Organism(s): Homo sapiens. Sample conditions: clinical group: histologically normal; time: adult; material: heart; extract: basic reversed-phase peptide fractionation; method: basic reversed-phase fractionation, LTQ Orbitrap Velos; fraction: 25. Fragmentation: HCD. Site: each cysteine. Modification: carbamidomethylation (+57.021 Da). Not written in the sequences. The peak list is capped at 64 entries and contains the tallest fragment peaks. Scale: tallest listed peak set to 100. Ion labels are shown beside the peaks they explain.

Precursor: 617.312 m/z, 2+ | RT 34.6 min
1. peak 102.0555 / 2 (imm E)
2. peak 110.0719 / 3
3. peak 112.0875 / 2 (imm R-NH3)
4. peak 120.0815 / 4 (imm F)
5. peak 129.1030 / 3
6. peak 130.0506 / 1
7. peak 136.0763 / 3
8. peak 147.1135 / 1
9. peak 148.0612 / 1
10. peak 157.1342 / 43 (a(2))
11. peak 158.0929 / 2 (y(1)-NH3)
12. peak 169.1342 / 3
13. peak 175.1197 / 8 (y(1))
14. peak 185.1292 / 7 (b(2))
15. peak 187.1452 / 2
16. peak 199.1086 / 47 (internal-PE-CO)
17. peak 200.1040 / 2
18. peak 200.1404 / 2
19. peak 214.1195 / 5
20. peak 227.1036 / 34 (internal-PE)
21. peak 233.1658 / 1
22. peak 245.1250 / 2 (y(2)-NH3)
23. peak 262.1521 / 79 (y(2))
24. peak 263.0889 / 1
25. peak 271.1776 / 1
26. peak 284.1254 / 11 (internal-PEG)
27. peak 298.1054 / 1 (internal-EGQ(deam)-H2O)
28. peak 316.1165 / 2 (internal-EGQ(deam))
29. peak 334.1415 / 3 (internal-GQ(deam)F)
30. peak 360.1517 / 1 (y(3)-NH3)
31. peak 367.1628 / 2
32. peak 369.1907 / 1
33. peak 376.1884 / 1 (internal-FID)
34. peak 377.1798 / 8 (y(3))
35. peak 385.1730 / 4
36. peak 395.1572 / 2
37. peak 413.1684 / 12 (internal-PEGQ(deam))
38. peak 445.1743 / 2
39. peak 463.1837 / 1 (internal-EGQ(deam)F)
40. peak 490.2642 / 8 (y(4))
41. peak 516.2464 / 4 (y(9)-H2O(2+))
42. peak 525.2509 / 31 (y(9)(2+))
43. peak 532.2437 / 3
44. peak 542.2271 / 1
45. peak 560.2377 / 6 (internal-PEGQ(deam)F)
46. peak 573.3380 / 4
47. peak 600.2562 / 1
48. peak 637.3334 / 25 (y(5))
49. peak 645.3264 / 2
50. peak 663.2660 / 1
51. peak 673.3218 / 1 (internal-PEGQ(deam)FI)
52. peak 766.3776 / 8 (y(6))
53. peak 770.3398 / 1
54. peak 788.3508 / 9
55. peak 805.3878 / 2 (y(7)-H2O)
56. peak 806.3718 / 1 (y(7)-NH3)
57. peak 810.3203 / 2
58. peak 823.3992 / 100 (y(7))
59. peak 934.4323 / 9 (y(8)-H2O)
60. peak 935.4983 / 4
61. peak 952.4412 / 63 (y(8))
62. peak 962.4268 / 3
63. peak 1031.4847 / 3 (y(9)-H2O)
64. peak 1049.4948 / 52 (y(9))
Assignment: AIPEGQ(deam)FIDSR
Assignment confidence: almost certain
Intensity explained: 89%
Stretches of unproven order: A1-I2